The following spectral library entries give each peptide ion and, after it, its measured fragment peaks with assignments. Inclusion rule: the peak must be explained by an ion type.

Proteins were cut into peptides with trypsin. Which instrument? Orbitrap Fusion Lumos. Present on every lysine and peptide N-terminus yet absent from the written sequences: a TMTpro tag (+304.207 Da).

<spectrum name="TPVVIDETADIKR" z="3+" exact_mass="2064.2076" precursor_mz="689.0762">
<masses>296.195 305.214 360.755 378.267 406.261 504.309 568.832 569.333 602.382 682.885 683.406 720.500 830.481 830.982 1136.654 1251.679 1252.682 1364.761 1463.836 1464.844 1659.956 1660.956</masses>
<heights>12 16 28 13 81 17 25 31 32 8 11 14 69 100 14 15 15 22 8 11 18 30</heights>
<label>"internal PVV" "cleaved tag" "y3^2" "a1" "b1" "y6^2" "y7^2" "y7^2 isotope" "b3" "y9^2" "precursor-17^3" "y3" "y12^2" "y12^2 isotope" "y7" "y8" "y8 isotope" "y9" "y10" "y10 isotope" "y12" "y12 isotope"</label>
</spectrum>
Confidence: firm

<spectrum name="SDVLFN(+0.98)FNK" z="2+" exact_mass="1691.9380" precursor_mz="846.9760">
<masses>305.215 392.246 451.319 507.274 565.363 578.345 606.340 712.432 719.423 827.458 837.964 866.495 974.520 981.519 1087.620 1128.588 1186.674</masses>
<heights>19 14 42 69 33 10 46 100 68 59 10 34 29 77 12 13 13</heights>
<label>"cleaved tag" "b1" "y1" "b2" "y2" "a3" "b3" "y3" "b4" "y4" "precursor-18^2" "b5" "y5" "b6" "y6" "b7" "y7"</label>
</spectrum>
Confidence: firm